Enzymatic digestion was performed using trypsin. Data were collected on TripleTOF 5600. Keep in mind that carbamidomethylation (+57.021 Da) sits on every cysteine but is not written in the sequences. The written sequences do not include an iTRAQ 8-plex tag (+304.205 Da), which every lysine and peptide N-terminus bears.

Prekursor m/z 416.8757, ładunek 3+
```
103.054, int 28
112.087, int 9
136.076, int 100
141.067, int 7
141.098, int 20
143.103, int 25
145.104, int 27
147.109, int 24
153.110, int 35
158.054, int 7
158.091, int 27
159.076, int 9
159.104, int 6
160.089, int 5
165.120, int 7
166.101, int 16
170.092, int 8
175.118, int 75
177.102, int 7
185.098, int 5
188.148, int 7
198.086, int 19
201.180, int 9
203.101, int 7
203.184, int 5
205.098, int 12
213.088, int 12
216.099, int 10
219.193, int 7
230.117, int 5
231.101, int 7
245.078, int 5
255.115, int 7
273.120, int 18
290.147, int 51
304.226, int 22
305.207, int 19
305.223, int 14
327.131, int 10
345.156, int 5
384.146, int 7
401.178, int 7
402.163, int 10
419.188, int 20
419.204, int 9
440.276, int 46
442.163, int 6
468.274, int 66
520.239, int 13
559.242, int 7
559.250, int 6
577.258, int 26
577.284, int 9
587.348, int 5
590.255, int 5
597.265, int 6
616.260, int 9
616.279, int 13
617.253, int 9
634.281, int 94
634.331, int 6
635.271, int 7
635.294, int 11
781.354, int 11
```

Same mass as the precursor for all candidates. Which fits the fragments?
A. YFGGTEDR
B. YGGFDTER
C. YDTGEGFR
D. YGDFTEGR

A
b and y ions matched to peaks: 8 for A, 4 for B, 3 for C and 3 for D.

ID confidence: 0.99
Peaks accounted for: {"Imm-R-NH3": 112.087, "Imm-Y": 136.076, "internal-GT-H2O": 141.067, "y1-NH3": 158.091, "internal-GT": 159.076, "y1": 175.118, "internal-FG-CO": 177.102, "internal-GGT-H2O": 198.086, "internal-FG": 205.098, "internal-GGT": 216.099, "internal-ED": 245.078, "y2-NH3": 273.120, "y2": 290.147, "y3-H2O": 401.178, "y3-NH3": 402.163, "y3": 419.188, "a1": 440.276, "b1": 468.274, "y4": 520.239, "y5-H2O": 559.250, "y5": 577.258, "a2": 587.348, "y6-H2O": 616.260, "y6-NH3": 617.253, "y6": 634.281, "y7": 781.354}